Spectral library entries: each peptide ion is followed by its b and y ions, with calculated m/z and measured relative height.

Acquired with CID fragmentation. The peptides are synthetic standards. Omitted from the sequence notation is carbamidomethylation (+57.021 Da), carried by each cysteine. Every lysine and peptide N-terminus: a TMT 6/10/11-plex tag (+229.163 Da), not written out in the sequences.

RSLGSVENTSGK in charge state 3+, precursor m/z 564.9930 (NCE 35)
322.208[6] = b4^2,365.724[6] = b5^2,376.276[19] = y1,415.258[12] = b6^2,432.735[6] = y6^2,
433.297[75] = y2,473.303[12] = b2,479.780[100] = b7^2,520.329[94] = y3,525.785[25] = y8^2,
536.801[81] = b8^2,554.296[50] = y9^2,586.387[12] = b3,587.325[62] = b9^2,610.838[6] = y10^2,
621.377[44] = y4,630.841[38] = b10^2,654.354[12] = y11^2,659.352[44] = b11^2,735.420[44] = y5,
829.509[12] = b6,958.552[6] = b7,1072.595[6] = b8

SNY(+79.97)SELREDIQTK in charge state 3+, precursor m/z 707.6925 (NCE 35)
317.202[2] = b1,376.276[7] = y1,431.245[2] = b2,477.323[12] = y2,559.822[6] = y7^2,
580.271[20] = b7^2,605.382[15] = y3,616.364[55] = y8^2,644.792[9] = b8^2,674.275[4] = b3,
680.885[100] = y9^2,718.466[38] = y4,724.401[1] = y10^2,758.848[5] = b10^2,761.307[2] = b4,
822.877[8] = b11^2,833.493[8] = y5,845.916[2] = y11^2,873.401[6] = b12^2,890.349[30] = b5,
902.938[6] = y12^2,962.536[10] = y6,1003.434[6] = b6

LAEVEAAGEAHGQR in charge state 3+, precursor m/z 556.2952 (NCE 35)
175.119[5] = y1,249.133[18] = y4^2,284.651[13] = y5^2,303.178[5] = y2,343.254[5] = b1,
349.172[5] = y6^2,360.199[55] = y3,377.683[27] = y7^2,413.202[45] = y8^2,414.291[14] = b2,
448.720[25] = y9^2,497.258[64] = y4,513.242[9] = y10^2,543.334[45] = b3,562.776[2] = y11^2,
568.295[50] = y5,627.297[1] = y12^2,642.402[54] = b4,654.343[42] = b11^2,662.816[2] = y13^2,
682.854[14] = b12^2,697.338[21] = y6,746.883[26] = b13^2,754.359[100] = y7,771.445[90] = b5,
825.396[37] = y8,842.482[40] = b6,896.433[18] = y9,913.519[22] = b7,970.541[8] = b8,
1025.476[3] = y10,1099.583[7] = b9,1170.620[10] = b10

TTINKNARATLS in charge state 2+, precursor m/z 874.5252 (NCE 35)
331.218[5] = b1,432.266[6] = b2,545.350[10] = b3,547.320[4] = y5,565.850[5] = b6^2,
601.369[4] = b7^2,602.354[2] = y9^2,618.357[8] = y6,658.896[25] = y10^2,659.393[9] = b4,
679.419[36] = b8^2,709.420[10] = y11^2,714.938[22] = b9^2,732.400[8] = y7,765.462[80] = b10^2,
822.004[100] = b11^2,1016.650[5] = b5,1089.658[8] = y8,1130.693[9] = b6,1201.730[5] = b7,
1203.701[15] = y9,1316.785[6] = y10,1417.832[14] = y11,1529.916[1] = b10